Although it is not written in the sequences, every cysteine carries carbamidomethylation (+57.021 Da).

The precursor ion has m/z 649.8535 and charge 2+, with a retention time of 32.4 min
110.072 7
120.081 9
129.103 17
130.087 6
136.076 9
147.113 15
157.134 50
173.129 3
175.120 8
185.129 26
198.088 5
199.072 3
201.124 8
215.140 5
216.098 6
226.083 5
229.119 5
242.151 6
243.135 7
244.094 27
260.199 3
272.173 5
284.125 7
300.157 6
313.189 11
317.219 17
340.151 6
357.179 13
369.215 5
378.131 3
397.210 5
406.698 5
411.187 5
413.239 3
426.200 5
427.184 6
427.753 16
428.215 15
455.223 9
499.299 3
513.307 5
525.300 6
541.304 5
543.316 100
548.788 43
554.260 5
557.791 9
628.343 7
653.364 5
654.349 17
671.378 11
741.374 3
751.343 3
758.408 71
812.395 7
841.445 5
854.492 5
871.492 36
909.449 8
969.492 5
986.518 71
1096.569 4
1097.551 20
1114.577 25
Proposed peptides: {"ALQDLSQPEGLK": "firm, 99%"}
Mods: none; Formula: C56H95N15O20; Theoretical neutral mass: 1297.6878 Da; Bonds covered: 9 of 11; From protein: Methionine synthase (MTR, Q99707); Protein's organism: Homo sapiens; Neutral mass: 1297.692 Da
Interpreted peaks: 129.103 y1-H2O; 130.087 y1-NH3; 147.113 y1; 157.134 a2; 173.129 int. LS-CO; 185.129 b2; 198.088 int. SQ-H2O; 201.124 int. LS; 216.098 int. SQ; 229.119 int. DL; 242.151 int. LQ; 244.094 int. QD; 260.199 y2; 284.125 int. PEG; 300.157 int. EGL; 313.189 b3; 317.219 y3; 357.179 int. LQD; 397.210 int. PEGL; 411.187 b4-NH3; 428.215 b4; 513.307 a5; 525.300 y5-H2O; 541.304 b5; 543.316 y5; 548.788 y10-H2O^2+; 557.791 y10^2+; 653.364 y6-H2O; 654.349 y6-NH3; 671.378 y6; 741.374 y7-NH3; 758.408 y7; 871.492 y8; 969.492 y9-NH3; 986.518 y9; 1096.569 y10-H2O; 1097.551 y10-NH3; 1114.577 y10

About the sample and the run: Material from Homo sapiens was analysed. The peptide ions were fragmented by HCD.